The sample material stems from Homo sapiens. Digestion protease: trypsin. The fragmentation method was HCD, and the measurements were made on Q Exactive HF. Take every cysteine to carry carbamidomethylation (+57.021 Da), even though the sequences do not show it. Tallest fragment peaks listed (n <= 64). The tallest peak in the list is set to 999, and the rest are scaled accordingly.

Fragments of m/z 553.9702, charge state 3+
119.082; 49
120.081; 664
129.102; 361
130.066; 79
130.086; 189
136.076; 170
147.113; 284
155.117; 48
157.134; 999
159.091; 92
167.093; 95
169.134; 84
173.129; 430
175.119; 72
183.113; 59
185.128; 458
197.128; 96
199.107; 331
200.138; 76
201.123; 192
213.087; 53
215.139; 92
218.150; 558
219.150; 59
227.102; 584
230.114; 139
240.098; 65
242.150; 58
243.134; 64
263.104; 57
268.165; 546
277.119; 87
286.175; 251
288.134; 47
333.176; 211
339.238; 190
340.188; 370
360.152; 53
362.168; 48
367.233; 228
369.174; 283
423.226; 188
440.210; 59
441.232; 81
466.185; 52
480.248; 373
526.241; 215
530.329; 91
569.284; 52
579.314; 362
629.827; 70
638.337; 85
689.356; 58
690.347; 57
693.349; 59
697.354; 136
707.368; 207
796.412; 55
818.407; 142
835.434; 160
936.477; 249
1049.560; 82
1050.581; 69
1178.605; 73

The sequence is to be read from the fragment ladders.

The precursor's neutral mass is 1658.889 Da, given m/z 553.9702 and charge 3+.

y fragments, read from the C-terminus, starting with one water and one proton (19.018):
y1 147.113: +128.095 = K
y2 218.150: +71.037 = A
y3 333.176: +115.026 = D
y4 480.248: +147.072 = F
y5 579.314: +99.066 = V
y6 707.368: +128.054 = Q
y7 835.434: +128.066 = Q
y8 936.477: +101.043 = T
y9 1049.560: +113.083 = L/I
y10 1178.605: +129.045 = E
Spacing between the final y ion and MH+: 481.29 = a gap, left open

b series, N-terminal residue first, counted from a proton (1.007):
b2 185.128: +184.121 = tentatively A + L/I, order unknown
b3 286.175: +101.047 = T

The complement of y 1178.605 lies 196.12 from b 286.175: tentatively P + V, order unknown

Partial sequence: <gap 184.121>T<gap 196.12>ELTQQVFDAK. Leu and Ile weigh the same, so both are written L.

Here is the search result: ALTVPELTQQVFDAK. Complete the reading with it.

- AL: calculated 184.121, observed 184.121
- VP: calculated 196.121, observed 196.12
Calculated mass 1658.888 Da; observed 1658.889 Da.

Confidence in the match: near certain
Fragment ions:
147.11	y1
218.15	y2
333.18	y3
167.09	y3^2
480.25	y4
579.31	y5
707.37	y6
835.43	y7
936.48	y8
1049.56	y9
1178.61	y10
638.34	y11^2
185.13	b2
286.18	b3
129.10	y1-18
130.09	y1-17
200.14	y2-18
201.12	y2-17
689.36	y6-18
690.35	y6-17
818.41	y7-17
629.83	y11-17^2
268.17	b3-18
367.23	b4-18
157.13	a2
169.13	int. VP-28
197.13	int. VP
199.11	int. PE-28
215.14	int. LT
227.10	int. PE
230.11	int. TQ
243.13	int. EL
263.10	int. FD
340.19	int. PEL
441.23	int. PELT
697.35	int. PELTQQ
120.08	imm. F